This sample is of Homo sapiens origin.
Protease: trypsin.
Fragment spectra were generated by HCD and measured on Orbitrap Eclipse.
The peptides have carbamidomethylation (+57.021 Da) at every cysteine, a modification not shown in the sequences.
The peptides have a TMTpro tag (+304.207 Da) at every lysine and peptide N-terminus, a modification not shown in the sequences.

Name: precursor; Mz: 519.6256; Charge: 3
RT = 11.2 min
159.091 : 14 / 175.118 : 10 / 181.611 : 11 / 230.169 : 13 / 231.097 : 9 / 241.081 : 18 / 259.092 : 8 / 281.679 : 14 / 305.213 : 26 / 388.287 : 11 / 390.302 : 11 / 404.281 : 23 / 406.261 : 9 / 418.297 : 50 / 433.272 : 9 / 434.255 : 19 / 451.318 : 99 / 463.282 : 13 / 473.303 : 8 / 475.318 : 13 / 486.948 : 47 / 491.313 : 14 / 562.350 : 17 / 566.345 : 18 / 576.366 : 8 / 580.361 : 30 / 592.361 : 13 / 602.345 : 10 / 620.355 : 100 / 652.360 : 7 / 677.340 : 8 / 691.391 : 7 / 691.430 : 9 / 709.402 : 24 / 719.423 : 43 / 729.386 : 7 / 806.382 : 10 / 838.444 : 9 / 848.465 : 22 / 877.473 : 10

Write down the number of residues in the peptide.
Length: 8 residues.

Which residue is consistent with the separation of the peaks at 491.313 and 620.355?
gap=129.042; residue=glutamate (E); residue mass=129.043

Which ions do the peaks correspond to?
451.318 -> y1 +K, 580.361 -> y2 +E, 709.402 -> y3 +E, 838.444 -> y4 +E, 404.281 -> b1 +V, 491.313 -> b2 +S, 620.355 -> b3 +E, 719.423 -> b4 +V, 848.465 -> b5 +E, 562.350 -> y2-H2O, 281.679 -> y2-H2O^2, 691.391 -> y3-H2O, 473.303 -> b2-H2O, 602.345 -> b3-H2O, 592.361 -> a3, 691.430 -> a4, 231.097 -> internal EE-CO, 241.081 -> internal EE-H2O, 259.092 -> internal EE, 305.213 -> tag ion

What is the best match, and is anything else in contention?
VSEVEEEK [almost certain]